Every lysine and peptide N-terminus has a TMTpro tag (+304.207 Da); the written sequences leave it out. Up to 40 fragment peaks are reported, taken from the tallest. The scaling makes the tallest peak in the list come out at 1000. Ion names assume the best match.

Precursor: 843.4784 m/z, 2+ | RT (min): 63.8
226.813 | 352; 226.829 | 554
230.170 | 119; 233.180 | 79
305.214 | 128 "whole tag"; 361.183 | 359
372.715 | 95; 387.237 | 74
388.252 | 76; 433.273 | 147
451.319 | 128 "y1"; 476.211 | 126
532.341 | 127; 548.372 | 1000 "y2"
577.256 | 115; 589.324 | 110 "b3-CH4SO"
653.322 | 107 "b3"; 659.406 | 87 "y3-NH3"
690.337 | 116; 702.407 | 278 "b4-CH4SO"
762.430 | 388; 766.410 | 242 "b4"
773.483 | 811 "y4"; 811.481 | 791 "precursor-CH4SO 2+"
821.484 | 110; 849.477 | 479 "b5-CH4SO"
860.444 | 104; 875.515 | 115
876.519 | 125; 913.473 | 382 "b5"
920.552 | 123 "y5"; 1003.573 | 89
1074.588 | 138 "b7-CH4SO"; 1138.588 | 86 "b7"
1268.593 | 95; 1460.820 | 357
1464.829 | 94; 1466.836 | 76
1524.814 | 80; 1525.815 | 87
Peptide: M[+15.9949]NSLFPQPK [99%]
PTMs: oxidation on M1 | Formula: C64[13C]14H126N14[15N]4O20S | Share of listed intensity explained: 55% | Backbone bonds with an ion: 5 of 8 | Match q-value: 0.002 | Source protein: Fibronectin type-III domain-containing protein (Bd3610, Q6MHD9) | Organism: Bdellovibrio bacteriovorus | Order taken from the database: M1-S3, P6-Q7

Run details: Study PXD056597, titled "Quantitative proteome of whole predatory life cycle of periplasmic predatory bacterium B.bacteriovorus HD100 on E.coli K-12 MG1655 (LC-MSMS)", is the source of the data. Species sampled: Bdellovibrio bacteriovorus HD100. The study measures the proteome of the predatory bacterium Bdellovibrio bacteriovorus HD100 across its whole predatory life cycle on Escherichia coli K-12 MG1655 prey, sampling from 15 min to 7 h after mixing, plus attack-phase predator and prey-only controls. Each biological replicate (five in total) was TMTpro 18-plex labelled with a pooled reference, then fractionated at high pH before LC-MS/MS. Digestion enzyme: trypsin. Analysis was carried out on Orbitrap Fusion Lumos.